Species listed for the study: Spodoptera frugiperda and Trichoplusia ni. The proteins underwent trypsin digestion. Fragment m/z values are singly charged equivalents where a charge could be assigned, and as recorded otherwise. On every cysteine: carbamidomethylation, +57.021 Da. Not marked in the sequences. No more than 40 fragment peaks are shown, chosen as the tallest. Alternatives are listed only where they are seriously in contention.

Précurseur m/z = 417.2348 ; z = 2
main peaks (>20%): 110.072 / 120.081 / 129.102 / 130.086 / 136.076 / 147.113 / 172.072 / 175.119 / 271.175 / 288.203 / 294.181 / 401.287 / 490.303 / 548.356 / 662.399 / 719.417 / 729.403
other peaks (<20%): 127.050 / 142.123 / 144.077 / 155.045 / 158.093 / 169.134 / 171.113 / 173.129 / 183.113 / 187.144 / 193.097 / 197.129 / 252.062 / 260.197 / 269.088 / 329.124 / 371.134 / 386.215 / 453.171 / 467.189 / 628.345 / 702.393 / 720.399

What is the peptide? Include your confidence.
NGNFIIR (near certain, 99%)

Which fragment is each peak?
175.119 -> y1, 288.203 -> y2, 401.287 -> y3, 548.356 -> y4, 662.399 -> y5, 719.417 -> y6, 172.072 -> b2, 158.093 -> y1-NH3, 271.175 -> y2-NH3, 702.393 -> y6-NH3, 155.045 -> b2-NH3, 269.088 -> b3-NH3, 144.077 -> a2, 120.081 -> imm. F

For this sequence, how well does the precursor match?
Using the theoretical m/z of 417.2350, one obtains an error of -0.6 ppm.

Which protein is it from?
SFRICE_013970 (SFRICE_013970, A0A2H1V4K5, Spodoptera frugiperda), residues 2122 to 2128 (not unique: other genes encoding it, 1).

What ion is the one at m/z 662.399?
m/z 662.399: y5, the last 5 residues (NFIIR), charge 1+.